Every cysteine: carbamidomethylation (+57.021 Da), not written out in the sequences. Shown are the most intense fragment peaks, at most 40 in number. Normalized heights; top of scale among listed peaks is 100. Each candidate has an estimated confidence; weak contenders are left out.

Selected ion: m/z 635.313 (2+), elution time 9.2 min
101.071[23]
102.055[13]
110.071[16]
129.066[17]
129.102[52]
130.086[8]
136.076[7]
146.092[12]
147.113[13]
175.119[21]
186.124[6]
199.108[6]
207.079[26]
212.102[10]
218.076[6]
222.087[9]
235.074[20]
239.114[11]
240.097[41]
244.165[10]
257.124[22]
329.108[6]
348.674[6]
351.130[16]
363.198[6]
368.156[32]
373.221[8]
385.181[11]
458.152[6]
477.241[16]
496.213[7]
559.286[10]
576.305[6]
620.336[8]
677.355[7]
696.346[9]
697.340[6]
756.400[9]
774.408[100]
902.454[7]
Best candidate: (-17.03)-QQQQPTVNTSR (confidence 0.99)
Chemical formula: C51H84N18O20; Bonds covered: 8 of 10; Protein match: TSC22 domain family protein 1 (TSC22D1, Q15714); Protein positions: 396-406; Species: Homo sapiens
Assigned peaks:
101.071[23] [Q immonium]
102.055[13] [unknown]
110.071[16] [unknown]
129.066[17] [unknown]
129.102[52] [unknown]
130.086[8] [unknown]
136.076[7] [unknown]
146.092[12] [unknown]
147.113[13] [unknown]
175.119[21] [y1]
186.124[6] [unknown]
199.108[6] [internal PT]
207.079[26] [unknown]
212.102[10] [a2]
218.076[6] [unknown]
222.087[9] [b2-H2O]
235.074[20] [unknown]
239.114[11] [unknown]
240.097[41] [b2]
244.165[10] [unknown]
257.124[22] [internal QQ]
329.108[6] [unknown]
348.674[6] [unknown]
351.130[16] [b3-NH3]
363.198[6] [y3]
368.156[32] [b3]
373.221[8] [unknown]
385.181[11] [internal QQQ]
458.152[6] [unknown]
477.241[16] [y4]
496.213[7] [b4]
559.286[10] [y5-NH3]
576.305[6] [y5]
620.336[8] [unknown]
677.355[7] [y6]
696.346[9] [unknown]
697.340[6] [unknown]
756.400[9] [y7-H2O]
774.408[100] [y7]
902.454[7] [unknown]

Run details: The sample was sourced from Homo sapiens. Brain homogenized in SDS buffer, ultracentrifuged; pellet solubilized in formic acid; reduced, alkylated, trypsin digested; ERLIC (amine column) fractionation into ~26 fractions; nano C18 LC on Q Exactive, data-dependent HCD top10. Conditions of this sample: run type: fraction series; material: post-mortem brain tissue; clinical group: dementia; fraction: ERLIC fraction 11. These are HCD spectra.